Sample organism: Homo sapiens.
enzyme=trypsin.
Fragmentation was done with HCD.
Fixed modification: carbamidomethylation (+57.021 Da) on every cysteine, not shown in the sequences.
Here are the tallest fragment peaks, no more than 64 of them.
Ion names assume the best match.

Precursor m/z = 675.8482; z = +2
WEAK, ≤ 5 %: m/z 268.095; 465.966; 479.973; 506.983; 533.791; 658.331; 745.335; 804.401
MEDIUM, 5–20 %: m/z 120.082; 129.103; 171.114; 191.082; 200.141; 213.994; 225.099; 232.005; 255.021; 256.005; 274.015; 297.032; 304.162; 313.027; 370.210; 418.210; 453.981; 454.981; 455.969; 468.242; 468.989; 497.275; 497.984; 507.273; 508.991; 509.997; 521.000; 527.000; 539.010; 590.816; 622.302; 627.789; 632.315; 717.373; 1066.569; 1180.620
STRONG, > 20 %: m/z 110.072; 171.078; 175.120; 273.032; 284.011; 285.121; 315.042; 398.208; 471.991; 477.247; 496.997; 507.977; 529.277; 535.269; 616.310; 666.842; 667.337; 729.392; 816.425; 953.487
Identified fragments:
H immonium 110.072
b1+ 171.078
y1+ 175.120
internal HS 225.099
b2-NH3+ 268.095
b2+ 285.121
y2+ 304.162
a3+ 370.210
b3+ 398.208
y8-H2O++ 468.242
y8++ 477.247
a4+ 507.273
y4+ 529.277
y9++ 533.791
b4+ 535.269
y10++ 590.816
y5+ 616.310
b5+ 622.302
p-H2O++ 666.842
p-NH3++ 667.337
b6-H2O+ 717.373
y6+ 729.392
b7-H2O+ 804.401
y7+ 816.425
y8+ 953.487
y9+ 1066.569
y10+ 1180.620
Rank 1: [Acetyl]-QNIHSLSPQER [secure, 99%]
Molecular formula: C56H91N19O20; Error: +9.7 ppm; Explained intensity: 59%; Bond coverage: 9 of 10; Protein match: L-dopachrome tautomerase (DCT, P40126); Protein's organism: Homo sapiens; Order not shown by the fragments: P8-Q9